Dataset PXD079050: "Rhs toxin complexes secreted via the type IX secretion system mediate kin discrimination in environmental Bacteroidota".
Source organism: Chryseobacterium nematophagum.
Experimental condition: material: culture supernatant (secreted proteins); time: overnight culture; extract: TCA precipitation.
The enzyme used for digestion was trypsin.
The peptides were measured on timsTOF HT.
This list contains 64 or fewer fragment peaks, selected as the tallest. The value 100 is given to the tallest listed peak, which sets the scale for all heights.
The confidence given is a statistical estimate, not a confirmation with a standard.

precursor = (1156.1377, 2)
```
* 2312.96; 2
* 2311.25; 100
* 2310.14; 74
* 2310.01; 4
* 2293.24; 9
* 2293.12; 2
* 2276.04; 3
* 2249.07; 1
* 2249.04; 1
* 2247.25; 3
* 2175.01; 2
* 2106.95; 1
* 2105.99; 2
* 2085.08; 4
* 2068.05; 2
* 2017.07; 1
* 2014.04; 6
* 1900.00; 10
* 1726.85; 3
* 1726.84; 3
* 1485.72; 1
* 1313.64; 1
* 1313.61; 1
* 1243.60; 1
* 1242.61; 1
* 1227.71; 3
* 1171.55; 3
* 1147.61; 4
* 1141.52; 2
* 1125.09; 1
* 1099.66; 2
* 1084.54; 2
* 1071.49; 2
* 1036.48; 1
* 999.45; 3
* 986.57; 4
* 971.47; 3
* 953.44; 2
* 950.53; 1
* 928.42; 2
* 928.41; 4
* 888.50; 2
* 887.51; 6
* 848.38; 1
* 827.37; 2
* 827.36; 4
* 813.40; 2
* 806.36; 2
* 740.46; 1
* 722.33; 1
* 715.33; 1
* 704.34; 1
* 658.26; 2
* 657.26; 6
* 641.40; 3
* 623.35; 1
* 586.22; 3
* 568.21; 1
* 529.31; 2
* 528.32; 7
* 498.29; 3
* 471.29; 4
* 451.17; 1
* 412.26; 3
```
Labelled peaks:
p	2311.25
y17	1900.00
y5	528.32
y18	2014.04
y8	887.51
p-NH3^2+	1147.61
y9	986.57
y4	471.29
y19	2085.08
b4	412.26
b9	971.47
y6	641.40
y11	1227.71
b10	1084.54
y10	1099.66
b9-H2O	953.44
y19-NH3	2068.05
y7	740.46
b6	623.35
Peptide: IIANPNC(+57.02)STIQLVM(+15.99)VLGPLNK - very high
Chemical formula: C101H175N27O30S2 | Bond coverage: 13 of 20 | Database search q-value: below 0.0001 | Order not shown by the fragments: P5-N6, C7-T9, P18-K21